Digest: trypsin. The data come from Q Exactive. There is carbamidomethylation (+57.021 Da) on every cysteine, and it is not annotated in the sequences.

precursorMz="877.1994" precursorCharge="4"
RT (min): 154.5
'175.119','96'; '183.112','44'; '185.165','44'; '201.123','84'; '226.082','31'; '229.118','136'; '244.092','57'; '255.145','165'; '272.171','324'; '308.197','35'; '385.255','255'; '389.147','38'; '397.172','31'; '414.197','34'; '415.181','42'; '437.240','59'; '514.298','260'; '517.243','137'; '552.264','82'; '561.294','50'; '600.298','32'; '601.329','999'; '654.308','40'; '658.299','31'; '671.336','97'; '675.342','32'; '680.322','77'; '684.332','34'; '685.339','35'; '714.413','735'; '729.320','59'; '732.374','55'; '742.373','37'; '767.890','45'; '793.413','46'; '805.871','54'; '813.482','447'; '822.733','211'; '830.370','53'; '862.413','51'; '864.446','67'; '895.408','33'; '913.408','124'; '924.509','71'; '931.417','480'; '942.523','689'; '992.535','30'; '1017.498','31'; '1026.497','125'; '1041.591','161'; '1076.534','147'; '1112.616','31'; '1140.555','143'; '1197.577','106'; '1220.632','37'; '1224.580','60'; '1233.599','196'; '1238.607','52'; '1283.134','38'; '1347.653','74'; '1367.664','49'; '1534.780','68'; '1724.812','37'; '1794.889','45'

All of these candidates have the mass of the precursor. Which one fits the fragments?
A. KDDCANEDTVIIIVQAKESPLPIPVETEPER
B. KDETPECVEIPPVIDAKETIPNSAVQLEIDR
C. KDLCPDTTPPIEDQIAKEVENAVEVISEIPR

Best fit: C
The b and y ions that match come to 1 for A, 4 for B and 20 for C.

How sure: 0.99
Fragment ions: y1+ at 175.119 | internal IS-H2O at 183.112 | internal IS at 201.123 | internal DL at 229.118 | internal DQ at 244.092 | y2-NH3+ at 255.145 | y2+ at 272.171 | internal PPI at 308.197 | y3+ at 385.255 | internal DLC at 389.147 | internal VENA at 414.197 | internal PDTT at 415.181 | internal PPIE at 437.240 | y4+ at 514.298 | b4+ at 517.243 | internal PPIED at 552.264 | y5+ at 601.329 | internal PPIEDQ at 680.322 | b12++ at 684.332 | y6+ at 714.413 | b6+ at 729.320 | b14++ at 805.871 | y7+ at 813.482 | b7+ at 830.370 | b15++ at 862.413 | b8-H2O+ at 913.408 | y8-H2O+ at 924.509 | b8+ at 931.417 | y8+ at 942.523 | b18-H2O++ at 1017.498 | b18++ at 1026.497 | y9+ at 1041.591 | b20++ at 1140.555 | b21++ at 1197.577 | b22-NH3++ at 1224.580 | b11+ at 1238.607